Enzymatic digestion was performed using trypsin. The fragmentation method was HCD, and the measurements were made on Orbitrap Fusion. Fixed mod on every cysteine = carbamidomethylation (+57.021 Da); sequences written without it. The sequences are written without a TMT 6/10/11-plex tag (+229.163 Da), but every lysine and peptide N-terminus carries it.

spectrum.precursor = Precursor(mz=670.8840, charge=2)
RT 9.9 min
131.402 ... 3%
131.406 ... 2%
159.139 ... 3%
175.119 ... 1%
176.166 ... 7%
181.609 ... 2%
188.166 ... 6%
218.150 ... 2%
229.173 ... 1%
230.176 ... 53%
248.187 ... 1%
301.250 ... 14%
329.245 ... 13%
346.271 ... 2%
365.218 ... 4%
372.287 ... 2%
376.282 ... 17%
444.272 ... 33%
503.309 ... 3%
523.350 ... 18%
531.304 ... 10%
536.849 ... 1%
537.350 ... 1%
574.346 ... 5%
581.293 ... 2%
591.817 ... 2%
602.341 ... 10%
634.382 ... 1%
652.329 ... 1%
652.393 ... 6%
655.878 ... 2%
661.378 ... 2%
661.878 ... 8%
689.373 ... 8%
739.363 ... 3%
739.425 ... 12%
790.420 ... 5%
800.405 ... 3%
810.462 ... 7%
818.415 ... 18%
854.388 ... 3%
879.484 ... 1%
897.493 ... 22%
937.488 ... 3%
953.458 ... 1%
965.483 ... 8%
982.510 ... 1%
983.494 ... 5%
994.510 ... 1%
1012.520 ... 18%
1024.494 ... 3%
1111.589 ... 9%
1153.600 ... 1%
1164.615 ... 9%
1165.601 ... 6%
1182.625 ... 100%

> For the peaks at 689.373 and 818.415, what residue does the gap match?
The gap amounts to 129.042; the matching residue is glutamate (E) at residue mass 129.043.

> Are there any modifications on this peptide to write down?
The answer is no.

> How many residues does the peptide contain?
The peptide is 8 residues long.

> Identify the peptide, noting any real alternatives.
VDSASEFK
Confidence in the match: very high

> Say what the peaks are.
376.282 is y1, 523.350 is y2, 652.393 is y3, 739.425 is y4, 810.462 is y5, 897.493 is y6, 1012.520 is y7, 329.245 is b1, 444.272 is b2, 531.304 is b3, 602.341 is b4, 689.373 is b5, 818.415 is b6, 965.483 is b7, 634.382 is y3-H2O, 879.484 is y6-H2O, 994.510 is y7-H2O, 800.405 is b6-H2O, 301.250 is a1, 503.309 is a3, 574.346 is a4, 661.378 is a5, 790.420 is a6, 937.488 is a7, 661.878 is precursor-H2O(2+)

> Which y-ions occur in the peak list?
y1, y2, y3, y4, y5, y6 and y7.

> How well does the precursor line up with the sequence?
We calculate m/z 670.8767, so the error is +10.8 ppm.